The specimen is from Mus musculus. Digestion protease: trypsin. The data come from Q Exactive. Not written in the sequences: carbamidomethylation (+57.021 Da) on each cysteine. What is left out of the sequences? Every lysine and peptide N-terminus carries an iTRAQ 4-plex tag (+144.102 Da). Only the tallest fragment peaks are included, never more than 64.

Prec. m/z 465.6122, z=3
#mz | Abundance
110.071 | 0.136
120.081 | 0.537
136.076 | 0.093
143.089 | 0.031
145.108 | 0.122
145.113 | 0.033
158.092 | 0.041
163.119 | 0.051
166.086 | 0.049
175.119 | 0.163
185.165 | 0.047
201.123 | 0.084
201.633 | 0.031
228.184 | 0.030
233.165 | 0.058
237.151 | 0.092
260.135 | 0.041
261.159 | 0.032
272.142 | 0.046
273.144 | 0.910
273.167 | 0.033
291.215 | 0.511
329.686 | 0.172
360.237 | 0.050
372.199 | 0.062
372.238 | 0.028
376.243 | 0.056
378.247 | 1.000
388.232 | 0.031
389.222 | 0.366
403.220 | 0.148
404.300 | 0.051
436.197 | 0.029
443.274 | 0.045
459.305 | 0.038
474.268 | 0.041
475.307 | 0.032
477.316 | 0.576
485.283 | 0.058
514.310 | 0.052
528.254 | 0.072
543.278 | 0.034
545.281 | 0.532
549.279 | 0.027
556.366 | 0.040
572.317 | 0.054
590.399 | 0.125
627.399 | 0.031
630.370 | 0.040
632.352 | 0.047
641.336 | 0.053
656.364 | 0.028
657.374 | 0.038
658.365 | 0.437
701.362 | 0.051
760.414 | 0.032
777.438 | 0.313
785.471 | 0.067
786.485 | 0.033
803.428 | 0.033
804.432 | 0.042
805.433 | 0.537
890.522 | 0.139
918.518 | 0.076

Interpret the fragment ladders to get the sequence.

In neutral form, the 3+ precursor at m/z 465.6122 has a mass of 1393.815 Da.

y series, read from the C-terminus, beginning at water plus a proton (19.018):
y1 291.215: +272.197 = K(+144.10)
y2 378.247: +87.032 = S
y3 477.316: +99.069 = V
y4 590.399: +113.083 = L/I
Taking the last y ion from MH+ leaves 804.42 = an unassigned stretch

The b ladder begins at 1.007 (a proton) and is read from the N-terminus:
b? 545.281: +544.274 = an unassigned stretch
b? 658.365: +113.084 = L/I
b? 805.433: +147.068 = F
b? 918.518: +113.085 = L/I
End of the b ladder to MH+ - H2O: 458.29 = a gap that could be K(+144.10) + W

These singly charged ions give only part of the sequence: (544.274 Da)LFLVSK. L stands for leucine or isoleucine, which have the same mass.

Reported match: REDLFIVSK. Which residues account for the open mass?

[+144.1021]-RED accounts for the 544.274 gap (calc. 544.273).
Its calculated mass is 1393.817 Da, and the precursor gives 1393.815.

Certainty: secure, 99%
Identified fragments: 120.081 is F immonium | 145.108 is intact tag | 233.165 is int. LF-CO | 261.159 is int. LF | 273.144 is b3^2 | 291.215 is y1 | 329.686 is b4^2 | 360.237 is y2-H2O | 378.247 is y2 | 403.220 is b5^2 | 459.305 is y3-H2O | 477.316 is y3 | 528.254 is b3-NH3 | 545.281 is b3 | 590.399 is y4 | 630.370 is a4 | 641.336 is b4-NH3 | 658.365 is b4 | 777.438 is a5 | 805.433 is b5 | 890.522 is a6 | 918.518 is b6